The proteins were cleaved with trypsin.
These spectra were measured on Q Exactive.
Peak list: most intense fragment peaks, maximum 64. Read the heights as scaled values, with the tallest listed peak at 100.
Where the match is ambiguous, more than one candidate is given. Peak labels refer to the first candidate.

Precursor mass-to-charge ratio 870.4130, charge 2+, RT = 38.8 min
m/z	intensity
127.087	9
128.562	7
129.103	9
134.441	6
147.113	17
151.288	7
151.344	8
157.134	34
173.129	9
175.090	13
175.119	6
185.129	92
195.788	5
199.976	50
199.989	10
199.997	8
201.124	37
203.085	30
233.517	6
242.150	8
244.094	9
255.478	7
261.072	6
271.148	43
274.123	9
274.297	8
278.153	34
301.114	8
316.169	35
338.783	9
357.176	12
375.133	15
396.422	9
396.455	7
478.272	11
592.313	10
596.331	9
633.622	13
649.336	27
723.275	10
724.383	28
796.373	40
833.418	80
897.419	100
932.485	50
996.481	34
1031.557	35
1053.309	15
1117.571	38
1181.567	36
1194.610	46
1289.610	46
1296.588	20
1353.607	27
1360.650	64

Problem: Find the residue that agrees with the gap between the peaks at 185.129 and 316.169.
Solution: Gap: 131.040 | Match: methionine (M) | Residue mass: 131.040

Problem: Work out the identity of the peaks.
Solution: {"897.419": "y8", "185.129": "b2", "833.418": "y8-CH4SO", "1360.650": "y14-CH4SO", "932.485": "y9-CH4SO", "1289.610": "y13-CH4SO", "796.373": "y7", "1117.571": "y11-CH4SO", "1181.567": "y11", "316.169": "b3", "278.153": "y2", "157.134": "a2", "996.481": "y9", "1353.607": "y13", "649.336": "y6", "1296.588": "y12", "147.113": "y1", "375.133": "int MAGD", "478.272": "y4", "592.313": "y5", "274.123": "int AMA", "244.094": "int AGD", "129.103": "y1-H2O", "301.114": "int DGQ"}

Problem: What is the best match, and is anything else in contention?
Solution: {"IAMAGDGQVTM(+15.99)GNTVMK": 0.99}

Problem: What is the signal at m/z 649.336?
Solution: At m/z 649.336: y6, corresponding to the last 6 residues (GNTVMK), charge 1+.